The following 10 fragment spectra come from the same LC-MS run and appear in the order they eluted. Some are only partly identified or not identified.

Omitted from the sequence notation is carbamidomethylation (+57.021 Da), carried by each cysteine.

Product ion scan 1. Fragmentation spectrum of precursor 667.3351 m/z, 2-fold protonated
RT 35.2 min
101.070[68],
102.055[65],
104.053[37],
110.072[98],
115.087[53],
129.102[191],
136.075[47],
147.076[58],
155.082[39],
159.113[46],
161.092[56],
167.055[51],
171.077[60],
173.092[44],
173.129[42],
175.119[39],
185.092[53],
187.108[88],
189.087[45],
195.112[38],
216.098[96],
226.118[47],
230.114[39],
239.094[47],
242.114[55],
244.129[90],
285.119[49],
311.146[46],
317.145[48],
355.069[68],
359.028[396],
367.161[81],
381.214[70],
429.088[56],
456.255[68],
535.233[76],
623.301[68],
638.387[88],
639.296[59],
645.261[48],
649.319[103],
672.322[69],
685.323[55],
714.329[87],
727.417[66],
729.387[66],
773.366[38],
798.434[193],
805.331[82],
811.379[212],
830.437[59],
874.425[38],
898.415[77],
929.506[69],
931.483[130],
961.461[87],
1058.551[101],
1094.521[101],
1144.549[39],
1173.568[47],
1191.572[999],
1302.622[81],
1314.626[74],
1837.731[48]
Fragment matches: none
Hits: unidentified

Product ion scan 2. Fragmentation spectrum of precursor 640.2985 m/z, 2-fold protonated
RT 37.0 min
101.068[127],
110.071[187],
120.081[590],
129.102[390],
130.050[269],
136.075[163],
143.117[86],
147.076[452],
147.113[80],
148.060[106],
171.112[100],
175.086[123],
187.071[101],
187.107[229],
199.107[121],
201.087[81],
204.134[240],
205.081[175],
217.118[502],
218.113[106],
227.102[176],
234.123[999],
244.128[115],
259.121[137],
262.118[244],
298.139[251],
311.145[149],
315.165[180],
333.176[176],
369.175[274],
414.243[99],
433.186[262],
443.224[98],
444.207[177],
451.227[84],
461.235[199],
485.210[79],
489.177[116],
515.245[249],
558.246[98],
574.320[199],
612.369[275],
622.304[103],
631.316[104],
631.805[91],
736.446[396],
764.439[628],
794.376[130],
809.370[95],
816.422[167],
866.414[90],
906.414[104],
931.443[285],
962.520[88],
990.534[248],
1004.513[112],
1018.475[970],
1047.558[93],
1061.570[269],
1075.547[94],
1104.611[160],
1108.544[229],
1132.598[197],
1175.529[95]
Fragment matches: 147.113 = y1 +K, 204.134 = y2 +G, 333.176 = y3 +E, 461.235 = y4 +Q, 574.320 = y5 +L, 816.422 = y7 +NQ, 931.443 = y8 +D, 1018.475 = y9 +S, 262.118 = b2 +NF, 129.102 = y1-H2O, 187.107 = y2-NH3, 315.165 = y3-H2O, 443.224 = y4-H2O, 444.207 = y4-NH3, 234.123 = a2, 120.081 = imm(F)
Hits: {"NFSDNQLQEGK": "99%"}
Modifications: none
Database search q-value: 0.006
Protein: Transgelin-2 (Tagln2, Q9WVA4)

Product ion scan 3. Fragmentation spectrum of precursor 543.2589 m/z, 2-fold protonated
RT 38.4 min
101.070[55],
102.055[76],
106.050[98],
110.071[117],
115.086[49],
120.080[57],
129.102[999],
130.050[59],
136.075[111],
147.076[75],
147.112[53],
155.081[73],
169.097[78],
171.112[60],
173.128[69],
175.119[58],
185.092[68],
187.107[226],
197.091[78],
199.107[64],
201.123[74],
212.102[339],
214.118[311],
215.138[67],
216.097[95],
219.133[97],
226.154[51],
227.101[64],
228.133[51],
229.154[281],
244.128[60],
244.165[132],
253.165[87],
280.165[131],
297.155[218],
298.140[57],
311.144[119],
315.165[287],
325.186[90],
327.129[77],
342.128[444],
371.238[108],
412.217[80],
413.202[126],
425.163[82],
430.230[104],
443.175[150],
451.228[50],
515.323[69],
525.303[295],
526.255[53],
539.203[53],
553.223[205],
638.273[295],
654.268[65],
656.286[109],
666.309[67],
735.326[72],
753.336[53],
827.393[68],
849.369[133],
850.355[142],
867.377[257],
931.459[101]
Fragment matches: 106.050 = y1 +S, 219.133 = y2 +L, 430.230 = y4 +PN, 214.118 = b2 +VN, 315.165 = b3 +T, 412.217 = b4 +P, 656.286 = b6 +ED, 753.336 = b7 +P, 867.377 = b8 +N, 201.123 = y2-H2O, 413.202 = y4-NH3, 197.091 = b2-NH3, 297.155 = b3-H2O, 298.140 = b3-NH3, 638.273 = b6-H2O, 735.326 = b7-H2O, 849.369 = b8-H2O, 850.355 = b8-NH3, 325.186 = int. PNL, 327.129 = int. DPN, 342.128 = int. PED, 443.175 = int. TPED, 553.223 = int. PEDPN, 666.309 = int. PEDPNL, 102.055 = imm(E)
Hits: {"VNTPEDPNLS": "98%"}
Modifications: none
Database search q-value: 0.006
Protein: Bifunctional epoxide hydrolase 2 (Ephx2, P34914)

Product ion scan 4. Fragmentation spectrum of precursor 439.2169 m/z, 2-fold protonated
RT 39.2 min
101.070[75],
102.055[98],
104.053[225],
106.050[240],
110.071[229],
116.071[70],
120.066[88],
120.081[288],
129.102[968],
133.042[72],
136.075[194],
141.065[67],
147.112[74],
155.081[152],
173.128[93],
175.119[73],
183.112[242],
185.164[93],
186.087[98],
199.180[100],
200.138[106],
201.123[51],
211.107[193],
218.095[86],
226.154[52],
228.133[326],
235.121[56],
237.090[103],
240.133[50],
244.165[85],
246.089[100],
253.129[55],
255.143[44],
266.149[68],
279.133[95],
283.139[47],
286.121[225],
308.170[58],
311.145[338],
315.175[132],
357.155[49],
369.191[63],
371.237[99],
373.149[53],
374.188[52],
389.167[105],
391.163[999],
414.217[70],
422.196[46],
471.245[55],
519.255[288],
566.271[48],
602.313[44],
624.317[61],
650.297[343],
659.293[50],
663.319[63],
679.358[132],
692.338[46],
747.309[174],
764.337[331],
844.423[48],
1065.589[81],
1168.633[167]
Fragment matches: 106.050 = y1 +S, 237.090 = y2 +M, 391.163 = y4 +PG, 519.255 = y5 +K, 650.297 = y6 +M, 764.337 = y7 +N, 228.133 = b2 +LN, 373.149 = y4-H2O, 747.309 = y7-NH3, 211.107 = b2-NH3, 624.317 = b6-NH3, 200.138 = a2, 286.121 = int. PGM, 414.217 = int. MKPG, 104.053 = imm(M)
Hits: {"LNMKPGMS": "98%"}
Modifications: none
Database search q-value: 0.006
Protein: Galectin-2 (Lgals2, Q9CQW5)

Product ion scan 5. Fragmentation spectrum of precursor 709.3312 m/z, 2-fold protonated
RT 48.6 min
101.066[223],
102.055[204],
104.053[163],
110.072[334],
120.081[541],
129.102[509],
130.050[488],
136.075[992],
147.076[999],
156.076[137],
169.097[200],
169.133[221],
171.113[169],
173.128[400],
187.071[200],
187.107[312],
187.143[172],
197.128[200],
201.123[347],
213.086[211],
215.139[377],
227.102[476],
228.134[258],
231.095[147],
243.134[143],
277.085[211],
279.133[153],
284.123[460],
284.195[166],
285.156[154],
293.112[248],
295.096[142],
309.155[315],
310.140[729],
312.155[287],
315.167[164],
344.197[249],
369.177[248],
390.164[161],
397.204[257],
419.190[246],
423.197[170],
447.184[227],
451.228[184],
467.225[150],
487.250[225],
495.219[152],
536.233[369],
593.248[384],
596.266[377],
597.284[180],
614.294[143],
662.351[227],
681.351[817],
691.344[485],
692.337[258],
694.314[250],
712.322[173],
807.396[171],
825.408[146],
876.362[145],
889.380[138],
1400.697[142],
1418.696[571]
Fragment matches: 147.076 = y1 +Q, 310.140 = y2 +Y, 536.233 = y4 +PE, 593.248 = y5 +G, 712.322 = b8, 825.408 = b9 +I, 130.050 = y1-NH3, 293.112 = y2-NH3, 694.314 = b8-H2O, 807.396 = b9-H2O, 284.123 = int. GPE, 312.155 = int. PVD, 369.177 = int. GPVD, 390.164 = int. PEY, 397.204 = int. IGPE, 447.184 = int. GPEY, 102.055 = imm(E), 136.075 = imm(Y)
Hits: {"QASGGPVDIGPEYQ": "90%"}
Modifications: none
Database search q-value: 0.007
Protein: ATP synthase peripheral stalk subunit F6, mitochondrial (Atp5pf, P97450)

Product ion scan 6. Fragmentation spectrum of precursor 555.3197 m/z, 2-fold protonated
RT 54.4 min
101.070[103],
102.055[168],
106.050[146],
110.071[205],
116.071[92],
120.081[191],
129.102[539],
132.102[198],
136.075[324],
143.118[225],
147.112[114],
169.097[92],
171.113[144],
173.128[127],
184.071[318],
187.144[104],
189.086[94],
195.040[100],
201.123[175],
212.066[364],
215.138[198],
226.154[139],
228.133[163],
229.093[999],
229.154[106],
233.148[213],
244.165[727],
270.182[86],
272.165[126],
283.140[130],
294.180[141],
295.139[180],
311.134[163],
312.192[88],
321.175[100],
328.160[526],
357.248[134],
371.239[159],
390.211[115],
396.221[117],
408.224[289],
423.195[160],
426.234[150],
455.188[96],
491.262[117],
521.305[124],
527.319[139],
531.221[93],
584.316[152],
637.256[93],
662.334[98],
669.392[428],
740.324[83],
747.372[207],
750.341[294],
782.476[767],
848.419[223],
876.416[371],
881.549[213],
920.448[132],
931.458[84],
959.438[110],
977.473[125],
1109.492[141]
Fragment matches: 147.112 = y1 +K, 244.165 = y2 +P, 357.248 = y3 +L, 669.392 = y6 +NPT, 782.476 = y7 +I, 881.549 = y8 +V, 229.093 = b2 +NN, 328.160 = b3 +V, 129.102 = y1-H2O, 226.154 = y2-H2O, 212.066 = b2-NH3, 311.134 = b3-NH3, 294.180 = int. PTL-H2O, 312.192 = int. PTL, 426.234 = int. INPT
Hits: {"NNVINPTLPK": "95%"}
Modifications: none
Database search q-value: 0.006
Protein: Pancreatic triacylglycerol lipase (Pnlip, Q6P8U6)

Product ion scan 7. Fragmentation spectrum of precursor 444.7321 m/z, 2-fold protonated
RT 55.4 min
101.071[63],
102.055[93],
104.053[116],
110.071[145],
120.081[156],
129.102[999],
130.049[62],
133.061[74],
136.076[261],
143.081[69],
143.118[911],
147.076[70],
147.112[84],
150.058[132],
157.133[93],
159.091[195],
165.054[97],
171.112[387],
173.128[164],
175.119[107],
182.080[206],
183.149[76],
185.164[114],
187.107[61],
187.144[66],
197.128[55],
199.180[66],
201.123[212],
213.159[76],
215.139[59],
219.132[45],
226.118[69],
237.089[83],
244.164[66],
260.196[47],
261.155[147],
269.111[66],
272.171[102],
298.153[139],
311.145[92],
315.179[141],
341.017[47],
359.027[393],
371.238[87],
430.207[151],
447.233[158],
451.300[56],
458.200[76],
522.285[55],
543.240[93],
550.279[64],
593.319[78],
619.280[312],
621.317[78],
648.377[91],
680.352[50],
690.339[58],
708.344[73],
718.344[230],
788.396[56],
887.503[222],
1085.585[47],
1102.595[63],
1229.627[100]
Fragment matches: 133.061 = y1 +N, 261.155 = y2 +K, 447.233 = y3 +W, 619.280 = y5 +GD, 718.344 = y6 +V, 171.112 = b2 +GI, 430.207 = y3-NH3, 143.118 = a2, 458.200 = int. VGDW, 159.091 = imm(W)
Hits: {"GIVGDWKN": "90%"}
Modifications: none
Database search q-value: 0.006
Protein: Sulfotransferase 1B1 (Sult1b1, Q9QWG7)

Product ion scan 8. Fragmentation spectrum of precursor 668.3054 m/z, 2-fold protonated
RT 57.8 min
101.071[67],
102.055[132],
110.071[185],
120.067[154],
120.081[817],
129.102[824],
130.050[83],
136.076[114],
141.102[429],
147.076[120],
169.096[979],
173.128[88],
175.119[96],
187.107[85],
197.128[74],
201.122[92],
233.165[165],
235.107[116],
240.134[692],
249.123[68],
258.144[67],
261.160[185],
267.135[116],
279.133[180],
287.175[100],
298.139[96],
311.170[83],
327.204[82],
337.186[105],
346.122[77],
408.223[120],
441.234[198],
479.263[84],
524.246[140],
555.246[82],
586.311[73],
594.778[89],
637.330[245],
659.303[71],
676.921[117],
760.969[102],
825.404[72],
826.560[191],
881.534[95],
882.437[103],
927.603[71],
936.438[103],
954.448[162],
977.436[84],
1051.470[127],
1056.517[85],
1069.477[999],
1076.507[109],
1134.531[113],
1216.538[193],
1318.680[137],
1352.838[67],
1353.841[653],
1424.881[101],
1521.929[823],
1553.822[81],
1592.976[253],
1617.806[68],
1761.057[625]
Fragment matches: 120.067 = y1 +T, 267.135 = y2 +F, 258.144 = b2 +KE, 524.246 = b4 +EH, 637.330 = b5 +L, 825.404 = b7 +ST, 954.448 = b8 +E, 1069.477 = b9 +D, 1216.538 = b10 +F, 102.055 = y1-H2O, 249.123 = y2-H2O, 240.134 = b2-H2O, 936.438 = b8-H2O, 1051.470 = b9-H2O, 659.303 = precursor-H2O²⁺, 346.122 = int. TED, 110.071 = imm(H), 120.081 = imm(F)
Hits: {"KEEHLSTEDFT": "98%"}
Modifications: none
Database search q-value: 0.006
Protein: Villin-1 (Vil1, Q62468)

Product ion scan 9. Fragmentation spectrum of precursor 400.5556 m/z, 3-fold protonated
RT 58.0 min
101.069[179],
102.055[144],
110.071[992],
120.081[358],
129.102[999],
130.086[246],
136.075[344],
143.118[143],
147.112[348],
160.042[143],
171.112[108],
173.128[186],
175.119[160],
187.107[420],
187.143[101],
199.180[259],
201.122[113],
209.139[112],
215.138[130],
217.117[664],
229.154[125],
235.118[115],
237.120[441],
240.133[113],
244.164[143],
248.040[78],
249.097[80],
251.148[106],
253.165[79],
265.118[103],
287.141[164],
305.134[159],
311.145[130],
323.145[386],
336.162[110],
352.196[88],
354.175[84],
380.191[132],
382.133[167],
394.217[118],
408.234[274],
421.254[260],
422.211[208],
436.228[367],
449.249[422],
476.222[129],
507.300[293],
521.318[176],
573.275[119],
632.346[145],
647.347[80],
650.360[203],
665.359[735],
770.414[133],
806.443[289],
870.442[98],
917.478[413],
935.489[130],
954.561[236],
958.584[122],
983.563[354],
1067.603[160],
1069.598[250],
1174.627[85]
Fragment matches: 217.117 = y2 +PT, 354.175 = y3 +H, 665.359 = y6 +PTL, 171.112 = b2 +LG, 436.228 = b4 +QH, 632.346 = b6 +VP, 102.055 = y1-H2O, 336.162 = y3-H2O, 449.249 = y4-H2O, 647.347 = y6-H2O, 143.118 = a2, 408.234 = a4, 323.145 = int. GQH, 352.196 = int. TLH, 422.211 = int. GQHV, 101.069 = imm(Q), 110.071 = imm(H)
Hits: {"LGQHVPTLHPT": "98%"}
Modifications: none
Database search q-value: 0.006

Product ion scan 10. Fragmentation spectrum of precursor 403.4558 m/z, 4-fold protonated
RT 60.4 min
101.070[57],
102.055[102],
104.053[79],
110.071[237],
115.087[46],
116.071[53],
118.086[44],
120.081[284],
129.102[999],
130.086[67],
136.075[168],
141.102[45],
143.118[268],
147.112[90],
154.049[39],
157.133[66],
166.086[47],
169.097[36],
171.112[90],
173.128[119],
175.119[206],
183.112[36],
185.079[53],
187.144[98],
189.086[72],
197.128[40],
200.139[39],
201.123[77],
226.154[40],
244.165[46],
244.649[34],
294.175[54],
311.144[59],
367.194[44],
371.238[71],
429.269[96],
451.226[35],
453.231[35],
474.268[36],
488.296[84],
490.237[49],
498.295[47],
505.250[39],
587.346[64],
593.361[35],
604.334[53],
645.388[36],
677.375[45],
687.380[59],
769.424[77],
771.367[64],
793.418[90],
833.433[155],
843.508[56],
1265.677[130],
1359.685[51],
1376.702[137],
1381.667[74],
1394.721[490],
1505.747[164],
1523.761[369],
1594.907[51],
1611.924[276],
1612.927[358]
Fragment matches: 175.119 = y1 +R, 474.268 = y4 +EGL, 1265.677 = y10, 1394.721 = y11 +E, 1523.761 = y12 +E, 1376.702 = y11-H2O, 1505.747 = y12-H2O, 189.086 = a2, 102.055 = imm(E), 110.071 = imm(H)
Hits: {"SEENRHLRDEGLR": "70%"}

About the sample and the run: The biological source of the sample is Mus musculus. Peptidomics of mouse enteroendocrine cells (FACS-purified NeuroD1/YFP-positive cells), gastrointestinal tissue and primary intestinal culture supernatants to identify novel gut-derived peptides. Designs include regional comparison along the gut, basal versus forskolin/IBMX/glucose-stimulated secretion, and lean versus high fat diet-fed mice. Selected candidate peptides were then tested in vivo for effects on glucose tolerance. These peptides were analyzed without prior protease digestion. The spectra were recorded on Q Exactive.